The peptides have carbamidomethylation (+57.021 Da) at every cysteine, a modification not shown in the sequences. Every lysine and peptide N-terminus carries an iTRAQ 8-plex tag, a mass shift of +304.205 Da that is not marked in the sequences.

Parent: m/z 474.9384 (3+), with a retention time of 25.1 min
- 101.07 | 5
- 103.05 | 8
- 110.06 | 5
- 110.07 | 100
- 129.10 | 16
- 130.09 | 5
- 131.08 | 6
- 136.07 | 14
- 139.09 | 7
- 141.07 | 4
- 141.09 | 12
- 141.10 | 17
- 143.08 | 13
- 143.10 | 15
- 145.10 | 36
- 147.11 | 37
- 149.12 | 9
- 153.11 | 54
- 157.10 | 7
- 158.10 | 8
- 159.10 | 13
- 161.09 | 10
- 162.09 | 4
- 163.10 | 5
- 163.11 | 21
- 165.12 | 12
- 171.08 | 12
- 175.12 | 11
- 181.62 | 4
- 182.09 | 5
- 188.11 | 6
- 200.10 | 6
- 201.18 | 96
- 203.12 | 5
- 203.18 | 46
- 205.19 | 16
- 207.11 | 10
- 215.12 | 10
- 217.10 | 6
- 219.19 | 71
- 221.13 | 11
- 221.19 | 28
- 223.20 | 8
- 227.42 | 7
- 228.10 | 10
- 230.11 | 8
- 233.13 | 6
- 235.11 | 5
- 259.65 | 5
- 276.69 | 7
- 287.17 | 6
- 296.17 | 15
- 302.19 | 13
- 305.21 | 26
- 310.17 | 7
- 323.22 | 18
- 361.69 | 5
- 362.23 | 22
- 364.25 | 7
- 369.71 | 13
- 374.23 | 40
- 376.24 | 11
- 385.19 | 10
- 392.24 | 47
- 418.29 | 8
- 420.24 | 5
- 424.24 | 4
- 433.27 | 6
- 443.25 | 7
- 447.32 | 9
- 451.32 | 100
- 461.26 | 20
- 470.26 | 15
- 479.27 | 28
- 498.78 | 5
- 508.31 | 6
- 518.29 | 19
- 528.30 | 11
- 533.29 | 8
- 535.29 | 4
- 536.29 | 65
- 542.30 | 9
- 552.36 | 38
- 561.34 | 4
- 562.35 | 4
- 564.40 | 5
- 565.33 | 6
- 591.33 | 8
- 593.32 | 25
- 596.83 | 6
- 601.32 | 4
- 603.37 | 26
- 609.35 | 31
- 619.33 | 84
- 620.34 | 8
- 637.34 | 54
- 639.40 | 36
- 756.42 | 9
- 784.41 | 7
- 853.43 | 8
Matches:
  SSGTFSTK (secure)
Molecular formula: C48[13C]14H103N15[15N]2O20; Precursor mass error: -2.9 ppm; Explained intensity: 33%; Cleavages seen: 7 of 7; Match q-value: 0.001; Neutral mass: 1421.793 Da
Marked peaks:
451.32	y1
619.33	b4-H2O
536.29	b3
637.34	b4
392.24	b1
552.36	y2
639.40	y3
609.35	a4
479.27	b2
305.21	cleaved tag
461.26	b2-H2O
518.29	b3-H2O
756.42	a5
853.43	b6-H2O
784.41	b5
364.25	a1
276.69	y2(2+)

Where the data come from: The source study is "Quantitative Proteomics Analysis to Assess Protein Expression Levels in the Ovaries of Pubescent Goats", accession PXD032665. Sampled organism(s): Capra hircus. Experimental condition: strain: Anhui white goat; material: ovary; itraq mix: prepubertal and pubertal ovaries. Digestion was done with trypsin. Data were collected on Q Exactive HF.